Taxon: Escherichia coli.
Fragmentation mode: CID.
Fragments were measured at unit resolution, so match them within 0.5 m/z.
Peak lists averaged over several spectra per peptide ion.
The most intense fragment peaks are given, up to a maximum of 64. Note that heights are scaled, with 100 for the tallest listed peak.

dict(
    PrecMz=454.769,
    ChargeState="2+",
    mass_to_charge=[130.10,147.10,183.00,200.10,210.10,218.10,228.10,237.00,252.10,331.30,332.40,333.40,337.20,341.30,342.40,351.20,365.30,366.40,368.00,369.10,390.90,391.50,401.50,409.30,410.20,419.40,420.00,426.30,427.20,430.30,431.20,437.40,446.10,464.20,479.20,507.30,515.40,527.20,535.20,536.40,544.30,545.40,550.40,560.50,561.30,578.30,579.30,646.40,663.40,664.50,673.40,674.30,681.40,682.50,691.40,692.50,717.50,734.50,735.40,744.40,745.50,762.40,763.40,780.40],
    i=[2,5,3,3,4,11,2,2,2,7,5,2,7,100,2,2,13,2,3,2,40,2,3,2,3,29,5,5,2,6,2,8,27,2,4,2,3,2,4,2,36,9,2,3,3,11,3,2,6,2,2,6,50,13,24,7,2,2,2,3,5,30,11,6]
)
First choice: AGVHNVLAK 99%
Theoretical neutral mass: 907.5240 Da
Intensity explained: 80%
Backbone bonds with an ion: 8 of 8
From protein: Small ribosomal subunit protein uS5 (rpsE, P0A7W1)
Protein positions: 118-126
Residues the ladder does not order: none
Annotation:
- y1, 147.10
- y2, 218.10
- y3, 331.30
- y4, 430.30
- y5, 544.30
- y6, 681.40
- y6^2+, 341.30
- y7, 780.40
- y7^2+, 390.90
- y8^2+, 419.40
- b3, 228.10
- b4, 365.30
- b5, 479.20
- b6, 578.30
- b7, 691.40
- b8, 762.40
- b3-H2O, 210.10
- b6-NH3, 561.30
- b7-NH3, 674.30
- b8-H2O, 744.40
- precursor-H2O^2+, 446.10
- b4 13C, 366.40
- y4 13C, 431.20
- y5 13C, 545.40
- b6 13C, 579.30
- y6 13C, 682.50
- b7 13C, 692.50